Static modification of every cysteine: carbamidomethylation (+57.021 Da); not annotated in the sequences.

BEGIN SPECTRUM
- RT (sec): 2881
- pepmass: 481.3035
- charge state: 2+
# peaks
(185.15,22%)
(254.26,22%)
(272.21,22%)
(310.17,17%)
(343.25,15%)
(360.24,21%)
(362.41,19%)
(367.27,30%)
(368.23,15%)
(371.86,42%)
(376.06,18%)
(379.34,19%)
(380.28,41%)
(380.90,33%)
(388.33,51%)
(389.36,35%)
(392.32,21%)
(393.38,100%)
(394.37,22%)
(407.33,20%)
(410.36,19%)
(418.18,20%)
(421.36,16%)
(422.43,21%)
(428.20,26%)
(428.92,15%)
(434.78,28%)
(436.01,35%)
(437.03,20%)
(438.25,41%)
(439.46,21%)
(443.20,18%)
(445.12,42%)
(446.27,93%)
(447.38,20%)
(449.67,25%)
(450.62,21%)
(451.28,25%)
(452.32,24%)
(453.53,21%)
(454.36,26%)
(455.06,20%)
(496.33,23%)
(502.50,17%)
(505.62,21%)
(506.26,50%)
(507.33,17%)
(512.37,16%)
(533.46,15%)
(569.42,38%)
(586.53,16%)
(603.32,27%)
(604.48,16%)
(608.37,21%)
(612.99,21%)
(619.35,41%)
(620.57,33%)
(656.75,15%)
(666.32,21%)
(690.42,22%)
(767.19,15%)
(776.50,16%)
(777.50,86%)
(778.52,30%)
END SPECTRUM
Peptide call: LASALLNQK[+4.0251]
Estimated probability: 0.98
Modifications: a SILAC label on K9 | Molecular formula: C42H72[2H]4N12O13 | Theoretical neutral mass: 960.5906 Da | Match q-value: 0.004 | From protein: Cytoplasmic dynein 2 heavy chain 1 (DYNC2H1, Q8NCM8) | Taxon: Homo sapiens | Observed mass: 960.592 Da | Order not shown by the fragments: L1-A2, N7-K9
Labelled peaks: b2 at 185.15, b3-H2O at 254.26, b3 at 272.21, b4 at 343.25, y3 at 393.38, y3 iso1 at 394.37, b5-H2O at 438.25, y4 at 506.26, y4 iso1 at 507.33, b6 at 569.42, y5 at 619.35, b7-NH3 at 666.32, y6 at 690.42, y7 at 777.50, y7 iso1 at 778.52

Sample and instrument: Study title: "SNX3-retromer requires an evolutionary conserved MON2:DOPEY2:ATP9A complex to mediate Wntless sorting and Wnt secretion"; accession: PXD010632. The sample was sourced from Homo sapiens. Sample conditions: strain: RPE-1; material: cell lysate; extract: GFP nanotrap immunoprecipitation; silac channels: GFP (light), GFP-SNX3 (medium), GFP-SNX12 (heavy). Proteins were digested with trypsin. Mass spectrometer: LTQ Orbitrap Velos. Fragmentation method: CID. Fragment masses are of low resolution, good to about 0.5 m/z.